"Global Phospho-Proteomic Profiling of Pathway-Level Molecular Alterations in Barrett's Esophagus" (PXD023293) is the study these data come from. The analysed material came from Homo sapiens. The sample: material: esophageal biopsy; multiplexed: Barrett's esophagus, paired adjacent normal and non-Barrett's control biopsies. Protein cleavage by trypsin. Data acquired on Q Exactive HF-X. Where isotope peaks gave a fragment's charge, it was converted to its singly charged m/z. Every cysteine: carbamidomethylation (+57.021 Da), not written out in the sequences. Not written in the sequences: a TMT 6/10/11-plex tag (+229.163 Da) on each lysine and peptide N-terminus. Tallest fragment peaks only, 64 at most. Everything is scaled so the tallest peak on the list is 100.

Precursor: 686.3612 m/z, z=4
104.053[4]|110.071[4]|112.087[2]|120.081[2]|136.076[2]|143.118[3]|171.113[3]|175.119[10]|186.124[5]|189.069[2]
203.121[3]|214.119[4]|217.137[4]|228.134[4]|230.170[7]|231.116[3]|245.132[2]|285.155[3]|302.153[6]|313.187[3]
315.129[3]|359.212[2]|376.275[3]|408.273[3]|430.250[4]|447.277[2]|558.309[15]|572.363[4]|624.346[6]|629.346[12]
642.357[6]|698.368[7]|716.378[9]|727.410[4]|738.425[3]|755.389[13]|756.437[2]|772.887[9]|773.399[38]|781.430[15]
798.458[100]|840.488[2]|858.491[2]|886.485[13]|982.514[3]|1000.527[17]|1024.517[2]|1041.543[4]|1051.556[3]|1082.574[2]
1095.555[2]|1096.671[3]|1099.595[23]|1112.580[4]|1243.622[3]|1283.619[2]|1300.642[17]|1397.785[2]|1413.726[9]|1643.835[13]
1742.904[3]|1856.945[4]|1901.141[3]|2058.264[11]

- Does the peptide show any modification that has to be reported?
  None to report.

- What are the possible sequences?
  1. EAQASGLNVVMLGMAGADPEQLRR (99%)

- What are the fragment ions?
  175.12 [y_1], 572.36 [y_4], 798.46 [y_6], 1041.54 [y_9], 1112.58 [y_10], 1243.62 [y_11], 1300.64 [y_12], 1413.73 [y_13], 772.89 [y_14 2+], 1643.84 [y_15], 1742.90 [y_16], 1856.95 [y_17], 359.21 [b_1], 430.25 [b_2], 558.31 [b_3], 629.35 [b_4], 716.38 [b_5], 773.40 [b_6], 886.49 [b_7], 1000.53 [b_8], 1099.60 [b_9], 781.43 [y_6-NH3], 1024.52 [y_9-NH3], 1095.56 [y_10-NH3], 1283.62 [y_12-NH3], 698.37 [b_5-H2O], 755.39 [b_6-H2O], 982.51 [b_8-H2O], 1082.57 [b_9-NH3], 858.49 [a_7], 143.12 [int(GL-CO)], 171.11 [int(GL)], 186.12 [int(NV-CO)], 189.07 [int(GM)], 203.12 [int(VM-CO)], 214.12 [int(NV)], 217.14 [int(ML-CO)], 228.13 [int(LN)], 231.12 [int(VM)], 245.13 [int(ML)], 285.16 [int(GLN)], 302.15 [int(MLG)], 313.19 [int(NVV)], 315.13 [int(AGAD)], 624.35 [int(PEQLR)], 104.05 [immonium M], 112.09 [immonium R-NH3], 230.17 [tag ion]

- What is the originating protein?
  Collagen alpha-1(VII) chain (COL7A1, Q02388), residues 1179 to 1202.

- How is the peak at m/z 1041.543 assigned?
  The identity of the m/z 1041.543 peak is y_9: the last 9 residues (GADPEQLRR), charge 1+.

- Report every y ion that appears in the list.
  y1, y4, y6, y9, y10, y11, y12, y13, y14, y15, y16 and y17.

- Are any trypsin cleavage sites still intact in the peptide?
  1 missed, following R23.